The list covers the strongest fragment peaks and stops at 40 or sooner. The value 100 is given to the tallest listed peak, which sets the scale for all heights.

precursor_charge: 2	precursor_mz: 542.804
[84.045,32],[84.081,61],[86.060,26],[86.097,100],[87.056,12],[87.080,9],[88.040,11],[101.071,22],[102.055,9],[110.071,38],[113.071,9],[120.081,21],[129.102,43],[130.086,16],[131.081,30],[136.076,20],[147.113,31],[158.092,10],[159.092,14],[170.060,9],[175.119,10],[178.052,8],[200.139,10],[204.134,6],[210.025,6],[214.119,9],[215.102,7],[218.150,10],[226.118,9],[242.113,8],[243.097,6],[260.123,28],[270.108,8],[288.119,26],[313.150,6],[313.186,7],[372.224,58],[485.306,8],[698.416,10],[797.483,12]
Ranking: {"[Carbamidomethyl]-TEVNVLPGAK": "55%", "TE[Carbamidomethyl]VNVLPGAK": "20%"}
The fragments leave the site open.
Neutral mass: 1083.593 Da
Assigned peaks (best match):
84.045	imm E-H2O
84.081	imm K-NH3
86.097	imm L/I
87.056	imm N
102.055	imm E
129.102	y(1)-H2O
130.086	y(1)-NH3
131.081	a(1)
147.113	y(1)
200.139	y(2)-H2O
214.119	int VN
218.150	y(2)
226.118	int PGA
260.123	a(2)
270.108	b(2)-H2O
288.119	b(2)
313.186	int VNV
372.224	y(4)
485.306	y(5)
698.416	y(7)
797.483	y(8)

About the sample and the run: Organism of origin: Homo sapiens. The sample: material: Achilles tendon biopsy; clinical group: acute Achilles tendon rupture; method: C18 nanoLC, Q Exactive HF, data-dependent HCD. Enzymatic digestion was performed using trypsin. Dissociation method: HCD.